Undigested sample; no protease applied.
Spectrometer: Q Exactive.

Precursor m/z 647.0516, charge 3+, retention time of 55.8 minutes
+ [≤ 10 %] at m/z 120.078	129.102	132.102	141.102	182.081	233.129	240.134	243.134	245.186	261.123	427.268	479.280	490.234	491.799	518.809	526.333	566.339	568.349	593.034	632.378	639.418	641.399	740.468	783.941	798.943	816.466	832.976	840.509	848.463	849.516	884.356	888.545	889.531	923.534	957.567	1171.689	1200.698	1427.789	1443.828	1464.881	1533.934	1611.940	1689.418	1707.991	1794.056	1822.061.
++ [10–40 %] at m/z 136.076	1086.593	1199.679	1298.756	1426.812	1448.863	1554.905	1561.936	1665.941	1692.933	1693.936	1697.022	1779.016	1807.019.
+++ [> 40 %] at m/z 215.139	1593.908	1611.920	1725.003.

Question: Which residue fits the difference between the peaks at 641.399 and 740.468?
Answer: The gap amounts to 99.069; the matching residue is valine (V) at residue mass 99.068.

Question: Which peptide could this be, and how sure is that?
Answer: YPKGREILELVQKGIPV, almost certain

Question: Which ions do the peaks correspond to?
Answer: y2 215.139 | y6 641.399 | y7 740.468 | y9^2 491.799 | y16^2 888.545 | b2 261.123 | b8 957.567 | b8^2 479.280 | b9 1086.593 | b10 1199.679 | b11 1298.756 | b12 1426.812 | b13 1554.905 | b14 1611.920 | b15 1725.003 | b16 1822.061 | b14-H2O 1593.908 | b15-NH3 1707.991 | a2 233.129 | a10 1171.689 | a15 1697.022 | a16 1794.056 | internal EI 243.134 | internal QKGI 427.268 | immonium Y 136.076

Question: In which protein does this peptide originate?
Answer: E3 ubiquitin-protein ligase RNF149 (RNF149, Q8NC42), residues 165 to 181.

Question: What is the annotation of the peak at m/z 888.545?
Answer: The signal at m/z 888.545 is annotated y16^2: the last 16 residues (PKGREILELVQKGIPV), charge 2+.

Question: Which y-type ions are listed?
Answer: y2, y6, y7, y9 and y16.

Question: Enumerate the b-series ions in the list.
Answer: b2, b8, b9, b10, b11, b12, b13, b14, b15 and b16.